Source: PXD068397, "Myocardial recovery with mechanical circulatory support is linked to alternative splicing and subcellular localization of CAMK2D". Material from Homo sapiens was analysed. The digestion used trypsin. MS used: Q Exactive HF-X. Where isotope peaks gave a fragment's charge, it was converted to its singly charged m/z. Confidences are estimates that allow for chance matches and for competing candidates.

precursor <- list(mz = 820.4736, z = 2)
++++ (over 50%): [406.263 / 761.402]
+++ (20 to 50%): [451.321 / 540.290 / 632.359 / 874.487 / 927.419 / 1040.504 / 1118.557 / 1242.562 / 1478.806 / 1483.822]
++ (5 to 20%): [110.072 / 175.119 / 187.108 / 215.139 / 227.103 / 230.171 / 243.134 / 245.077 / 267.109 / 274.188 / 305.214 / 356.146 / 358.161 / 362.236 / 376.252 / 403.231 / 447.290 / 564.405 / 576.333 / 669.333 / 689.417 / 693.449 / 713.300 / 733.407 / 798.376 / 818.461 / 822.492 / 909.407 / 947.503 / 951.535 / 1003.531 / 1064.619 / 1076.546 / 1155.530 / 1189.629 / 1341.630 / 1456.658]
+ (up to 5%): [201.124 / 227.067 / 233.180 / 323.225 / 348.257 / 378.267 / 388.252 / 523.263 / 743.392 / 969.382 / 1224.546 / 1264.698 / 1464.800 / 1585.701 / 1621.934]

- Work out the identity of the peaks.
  {"305.214": "tag ion", "348.257": "a1", "376.252": "b1", "447.290": "b2", "451.321": "y1", "564.405": "y2", "576.333": "b3", "689.417": "b4", "693.449": "y3", "818.461": "b5", "822.492": "y4", "947.503": "b6", "951.535": "y5", "1064.619": "y6", "1076.546": "b7", "1189.629": "b8", "1264.698": "y8"}

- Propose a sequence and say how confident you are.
  1. (+304.21)-AAELEEELK(+304.21) (secure, 99%)

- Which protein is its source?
  Protein phosphatase 1 regulatory subunit 12C (PPP1R12C, Q9BZL4), residues 746 to 754.

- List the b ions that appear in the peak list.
  b1, b2, b3, b4, b5, b6, b7 and b8.

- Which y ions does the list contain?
  y1, y2, y3, y4, y5, y6 and y8.